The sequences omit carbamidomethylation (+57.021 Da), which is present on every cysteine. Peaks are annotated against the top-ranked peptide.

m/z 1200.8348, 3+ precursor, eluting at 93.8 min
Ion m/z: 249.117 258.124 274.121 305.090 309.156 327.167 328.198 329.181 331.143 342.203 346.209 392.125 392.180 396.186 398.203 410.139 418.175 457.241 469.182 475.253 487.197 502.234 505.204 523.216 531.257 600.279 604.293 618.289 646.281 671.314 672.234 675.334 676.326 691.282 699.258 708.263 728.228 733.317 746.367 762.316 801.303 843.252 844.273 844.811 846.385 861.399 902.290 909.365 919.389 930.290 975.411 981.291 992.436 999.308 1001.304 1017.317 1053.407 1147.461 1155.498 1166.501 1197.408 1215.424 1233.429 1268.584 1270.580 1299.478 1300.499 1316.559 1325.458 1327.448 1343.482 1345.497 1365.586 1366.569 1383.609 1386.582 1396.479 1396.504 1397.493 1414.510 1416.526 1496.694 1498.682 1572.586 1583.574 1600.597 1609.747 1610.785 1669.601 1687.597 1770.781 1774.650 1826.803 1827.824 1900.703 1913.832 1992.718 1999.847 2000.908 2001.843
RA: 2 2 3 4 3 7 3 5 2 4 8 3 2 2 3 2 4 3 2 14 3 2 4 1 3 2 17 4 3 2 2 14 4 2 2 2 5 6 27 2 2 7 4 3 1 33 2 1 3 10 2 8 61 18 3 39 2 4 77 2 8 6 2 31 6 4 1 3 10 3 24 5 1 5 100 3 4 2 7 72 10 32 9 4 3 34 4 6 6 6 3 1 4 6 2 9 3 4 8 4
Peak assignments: 346.209 = y(3)+, 475.253 = y(4)+, 604.293 = y(5)+, 675.334 = y(6)+, 746.367 = y(7)+, 861.399 = y(8)+, 992.436 = y(9)+, 1155.498 = y(10)+, 1268.584 = y(11)+, 1383.609 = y(12)+, 1496.694 = y(13)+, 1609.747 = y(14)+, 1826.803 = y(16)+, 1913.832 = y(17)+, 2000.908 = y(18)+, 728.228 = b(6)+, 843.252 = b(7)+, 930.290 = b(8)+, 1017.317 = b(9)+, 1215.424 = b(11)+, 1343.482 = b(12)+, 672.234 = b(12)++, 1414.510 = b(13)+, 1600.597 = b(14)+, 1687.597 = b(15)+, 1774.650 = b(16)+, 328.198 = y(3)-H2O+, 329.181 = y(3)-NH3+, 457.241 = y(4)-H2O+, 975.411 = y(9)-NH3+, 1365.586 = y(12)-H2O+, 1366.569 = y(12)-NH3+, 999.308 = b(9)-H2O+, 1197.408 = b(11)-H2O+, 1325.458 = b(12)-H2O+, 1396.504 = b(13)-H2O+, 1397.493 = b(13)-NH3+, 699.258 = b(13)-NH3++, 1583.574 = b(14)-NH3+, 1669.601 = b(15)-H2O+, 902.290 = a(8)+, 258.124 = AW internal, 274.121 = WS internal, 305.090 = SGC internal, 309.156 = PTQ-H2O internal, 327.167 = PTQ internal, 331.143 = GCL internal, 342.203 = LID internal, 392.125 = SSGC internal, 392.180 = DLY internal, 398.203 = PTQA internal, 410.139 = YMD internal, 418.175 = WSSG internal, 502.234 = CLID internal, 671.314 = PTQAWS internal
Match: N(deam)GEECHDSSPTQAWSSGCLIDLYMDAAEEQAK [confident, 98%]
PTMs: deamidation on N1; Calculated mass: 3599.4763 Da; Explained intensity: 83%; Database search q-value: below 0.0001; Residues whose order the peaks leave open: N1-H6, P10-T11, G17-C18, Q30-K32

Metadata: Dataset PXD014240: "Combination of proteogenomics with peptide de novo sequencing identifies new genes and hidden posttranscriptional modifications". The sample was sourced from Sordaria macrospora. Experimental condition: strain: R19027 (wild type); genotype: wild type; genome: PRJNA391581; material: mycelium; time: 7 days; medium: BMM liquid medium; method: trypsin digestion, pH 8. Proteins were subjected to digestion with trypsin.